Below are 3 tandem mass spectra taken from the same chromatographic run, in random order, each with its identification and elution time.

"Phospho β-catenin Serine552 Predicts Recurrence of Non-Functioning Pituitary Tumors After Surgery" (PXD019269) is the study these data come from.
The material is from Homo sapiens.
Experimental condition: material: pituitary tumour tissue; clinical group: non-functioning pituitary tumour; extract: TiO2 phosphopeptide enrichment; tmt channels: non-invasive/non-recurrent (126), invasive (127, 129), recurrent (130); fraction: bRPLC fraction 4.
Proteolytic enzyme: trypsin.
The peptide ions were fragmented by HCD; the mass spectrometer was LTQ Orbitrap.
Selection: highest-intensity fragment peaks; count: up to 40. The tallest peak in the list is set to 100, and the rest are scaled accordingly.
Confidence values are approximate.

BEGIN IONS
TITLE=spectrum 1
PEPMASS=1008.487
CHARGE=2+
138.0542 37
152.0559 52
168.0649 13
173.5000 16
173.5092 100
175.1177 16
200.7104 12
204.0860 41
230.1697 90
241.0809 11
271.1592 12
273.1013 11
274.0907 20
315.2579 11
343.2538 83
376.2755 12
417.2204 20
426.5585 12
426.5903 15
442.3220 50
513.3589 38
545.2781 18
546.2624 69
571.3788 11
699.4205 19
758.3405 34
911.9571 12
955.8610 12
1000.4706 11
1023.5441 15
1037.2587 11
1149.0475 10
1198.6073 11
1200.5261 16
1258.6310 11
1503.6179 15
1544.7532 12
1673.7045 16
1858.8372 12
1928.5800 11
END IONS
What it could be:
- [+229.1629]-LVAGEMGQNEPDQ[+0.9840]GGQR: high
Ion assignments: 175.1177 (y1), 230.1697 (tag ion), 315.2579 (a1), 343.2538 (b1), 417.2204 (y4), 442.3220 (b2), 513.3589 (b3), 546.2624 (y5), 699.4205 (b5), 758.3405 (y7), 1258.6310 (b10), 1503.6179 (y14), 1673.7045 (y16)
Retention time: 34.0 min

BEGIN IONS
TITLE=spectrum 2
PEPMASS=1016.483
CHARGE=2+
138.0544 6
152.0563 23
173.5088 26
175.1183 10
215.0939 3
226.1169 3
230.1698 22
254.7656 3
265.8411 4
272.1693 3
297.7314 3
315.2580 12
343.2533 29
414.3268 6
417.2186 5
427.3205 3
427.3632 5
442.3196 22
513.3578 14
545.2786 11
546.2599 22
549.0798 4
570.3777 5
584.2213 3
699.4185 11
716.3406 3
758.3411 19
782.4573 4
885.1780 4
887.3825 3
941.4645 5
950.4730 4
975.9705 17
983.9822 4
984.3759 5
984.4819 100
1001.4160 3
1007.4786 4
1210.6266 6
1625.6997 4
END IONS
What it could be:
- [+229.1629]-LVAGEM[+15.9949]GQNEPDQ[+0.9840]GGQR: high
Ion assignments: 175.1183 (y1), 230.1698 (tag ion), 315.2580 (a1), 343.2533 (b1), 414.3268 (a2), 417.2186 (y4), 442.3196 (b2), 513.3578 (b3), 546.2599 (y5), 570.3777 (b4), 699.4185 (b5), 758.3411 (y7), 782.4573 (b6-CH4SO), 887.3825 (y8), 984.4819 (parent-CH4SO++), 1001.4160 (y9), 1007.4786 (parent-H2O++), 1210.6266 (b10-CH4SO), 1625.6997 (y16-CH4SO)
Retention time: 34.0 min

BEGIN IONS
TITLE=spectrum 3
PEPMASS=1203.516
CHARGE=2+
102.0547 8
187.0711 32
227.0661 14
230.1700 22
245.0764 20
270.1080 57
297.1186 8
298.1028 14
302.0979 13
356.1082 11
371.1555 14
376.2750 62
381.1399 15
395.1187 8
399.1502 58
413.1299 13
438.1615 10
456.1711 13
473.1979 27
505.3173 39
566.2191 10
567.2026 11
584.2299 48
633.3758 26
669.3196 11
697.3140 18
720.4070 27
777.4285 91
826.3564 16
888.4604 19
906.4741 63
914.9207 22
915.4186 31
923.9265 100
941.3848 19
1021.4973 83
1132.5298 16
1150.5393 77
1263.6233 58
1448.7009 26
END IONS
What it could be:
- EDEGEPGDEGQLEDEGSQEK[+229.1629]: very high
Ion assignments: 102.0547 (a1), 187.0711 (int(EG)), 227.0661 (b2-H2O), 230.1700 (tag ion), 245.0764 (b2), 270.1080 (int(PGD)), 302.0979 (int(DEG)), 356.1082 (b3-H2O), 376.2750 (y1), 399.1502 (int(EPGD)), 413.1299 (b4-H2O), 456.1711 (int(PGDEG)), 505.3173 (y2), 584.2299 (int(PGDEGQ)), 633.3758 (y3), 720.4070 (y4), 777.4285 (y5), 888.4604 (y6-H2O), 906.4741 (y6), 914.9207 (y15-H2O++), 915.4186 (y15-NH3++), 923.9265 (y15++), 1021.4973 (y7), 1132.5298 (y8-H2O), 1150.5393 (y8), 1263.6233 (y9), 1448.7009 (y11)
Retention time: 26.5 min